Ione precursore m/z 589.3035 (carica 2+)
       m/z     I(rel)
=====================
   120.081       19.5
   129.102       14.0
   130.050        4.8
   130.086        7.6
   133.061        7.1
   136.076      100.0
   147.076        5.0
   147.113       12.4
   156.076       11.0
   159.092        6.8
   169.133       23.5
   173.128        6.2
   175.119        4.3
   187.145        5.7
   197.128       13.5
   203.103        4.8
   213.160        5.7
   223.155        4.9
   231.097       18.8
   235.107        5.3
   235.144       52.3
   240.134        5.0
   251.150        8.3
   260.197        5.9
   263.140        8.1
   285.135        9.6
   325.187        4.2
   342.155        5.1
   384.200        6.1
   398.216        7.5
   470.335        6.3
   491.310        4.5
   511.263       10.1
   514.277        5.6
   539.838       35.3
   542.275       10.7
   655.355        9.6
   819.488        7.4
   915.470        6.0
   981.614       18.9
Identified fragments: y1+ at 147.076, y4+ at 511.263, y8+ at 915.470, b2+ at 263.140, y1-NH3+ at 130.050, a2+ at 235.144, int HI-CO at 223.155, int HI at 251.150, int FH at 285.135, int VFH at 384.200, int FHI at 398.216, imm(F) at 120.081, imm(Y) at 136.076
First choice: VYGTVFHINQ
P(correct): 30%
Measured neutral mass: 1176.592 Da

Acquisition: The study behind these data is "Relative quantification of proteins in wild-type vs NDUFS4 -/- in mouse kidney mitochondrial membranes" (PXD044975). Organism(s): Mus musculus. The sample: material: kidney mitochondrial membranes; genotype: wild type; health: healthy; time: age 4-5 weeks. Digestion protease: trypsin. Instrument: Q Exactive HF (fragmentation by HCD).